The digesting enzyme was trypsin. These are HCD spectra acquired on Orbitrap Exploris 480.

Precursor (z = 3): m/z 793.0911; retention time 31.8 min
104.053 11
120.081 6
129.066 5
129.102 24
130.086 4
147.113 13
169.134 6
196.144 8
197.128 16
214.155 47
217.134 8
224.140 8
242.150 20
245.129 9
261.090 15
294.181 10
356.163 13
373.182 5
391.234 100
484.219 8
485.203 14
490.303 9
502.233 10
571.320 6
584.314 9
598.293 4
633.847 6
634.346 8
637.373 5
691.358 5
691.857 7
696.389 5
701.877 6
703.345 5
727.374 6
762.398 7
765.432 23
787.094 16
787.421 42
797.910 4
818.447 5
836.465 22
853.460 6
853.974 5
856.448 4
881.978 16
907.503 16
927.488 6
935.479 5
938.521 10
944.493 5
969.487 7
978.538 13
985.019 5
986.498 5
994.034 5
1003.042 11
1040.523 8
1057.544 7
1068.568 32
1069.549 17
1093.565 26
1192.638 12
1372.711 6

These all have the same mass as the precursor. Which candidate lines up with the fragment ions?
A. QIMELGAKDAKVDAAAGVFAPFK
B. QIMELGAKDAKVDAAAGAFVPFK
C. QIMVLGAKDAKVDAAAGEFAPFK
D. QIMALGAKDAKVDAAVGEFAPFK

Choice B (QIMELGAKDAKVDAAAGAFVPFK). Counting the matched b and y ions gives 20 for A, 22 for B, 7 for C and 7 for D.

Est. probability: 0.99
What each peak is: 104.053 = immonium M, 120.081 = immonium F, 129.066 = int GA, 129.102 = y1-H2O, 130.086 = y1-NH3, 147.113 = y1, 169.134 = int VP-CO, 197.128 = int VP, 214.155 = a2, 217.134 = int PF-CO, 224.140 = b2-H2O, 242.150 = b2, 245.129 = int PF, 261.090 = int ME, 294.181 = y2, 356.163 = b3-NH3, 391.234 = y3, 484.219 = b4-H2O, 485.203 = b4-NH3, 490.303 = y4, 502.233 = b4, 584.314 = b11-H2O(2+), 598.293 = b5-NH3, 633.847 = b12-H2O(2+), 634.346 = b12-NH3(2+), 637.373 = y5, 691.358 = b13-H2O(2+), 691.857 = b13-NH3(2+), 696.389 = y14(2+), 727.374 = b14-NH3(2+), 762.398 = b15-H2O(2+), 765.432 = y7, 787.094 = p-H2O(3+), 787.421 = p-NH3(3+), 797.910 = b16-H2O(2+), 836.465 = y8, 853.460 = y17(2+), 881.978 = y18(2+), 907.503 = y9, 935.479 = b19-H2O(2+), 938.521 = y19(2+), 944.493 = b19(2+), 978.538 = y10, 985.019 = b20-H2O(2+), 986.498 = b9, 1003.042 = y20(2+), 1057.544 = b10, 1068.568 = y21(2+), 1093.565 = y11, 1192.638 = y12